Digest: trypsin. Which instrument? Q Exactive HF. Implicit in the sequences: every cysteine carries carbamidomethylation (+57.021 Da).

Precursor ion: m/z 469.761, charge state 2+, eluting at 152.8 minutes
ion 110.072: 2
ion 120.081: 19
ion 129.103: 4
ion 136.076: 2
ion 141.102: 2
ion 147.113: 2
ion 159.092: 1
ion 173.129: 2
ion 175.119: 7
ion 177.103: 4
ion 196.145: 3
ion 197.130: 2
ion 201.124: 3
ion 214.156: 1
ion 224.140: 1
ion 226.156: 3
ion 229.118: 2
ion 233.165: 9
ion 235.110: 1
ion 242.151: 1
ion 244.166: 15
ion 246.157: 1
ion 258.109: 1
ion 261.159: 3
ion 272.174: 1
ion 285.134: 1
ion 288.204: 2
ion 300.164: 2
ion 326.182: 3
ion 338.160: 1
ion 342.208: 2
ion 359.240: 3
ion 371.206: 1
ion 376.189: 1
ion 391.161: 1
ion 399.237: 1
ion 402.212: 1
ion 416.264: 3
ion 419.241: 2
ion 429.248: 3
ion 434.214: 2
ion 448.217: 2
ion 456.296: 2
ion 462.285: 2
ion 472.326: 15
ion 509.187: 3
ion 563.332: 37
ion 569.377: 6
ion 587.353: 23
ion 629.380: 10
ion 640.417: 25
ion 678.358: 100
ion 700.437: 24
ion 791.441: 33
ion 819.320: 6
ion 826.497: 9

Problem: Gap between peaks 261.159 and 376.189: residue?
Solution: The residue matching the gap of 115.030 is aspartate (D), residue mass 115.027.

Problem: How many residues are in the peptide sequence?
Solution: Its length is 7 residues.

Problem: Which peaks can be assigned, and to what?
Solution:
- 175.12: y1
- 288.20: y2
- 416.26: y3
- 563.33: y4
- 678.36: y5
- 791.44: y6
- 261.16: b2
- 376.19: b3
- 399.24: y3-NH3
- 233.17: a2
- 201.12: internal LD-CO
- 214.16: internal QL-CO
- 229.12: internal LD
- 242.15: internal QL
- 391.16: internal DFQ
- 120.08: F immonium

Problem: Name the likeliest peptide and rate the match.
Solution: FLDFQLR 99%
Looks chimeric with: IWALLPAR (2+), giving y2 246.16, b3 371.21, y4 456.30, y5 569.38, y6 640.42, y7 826.50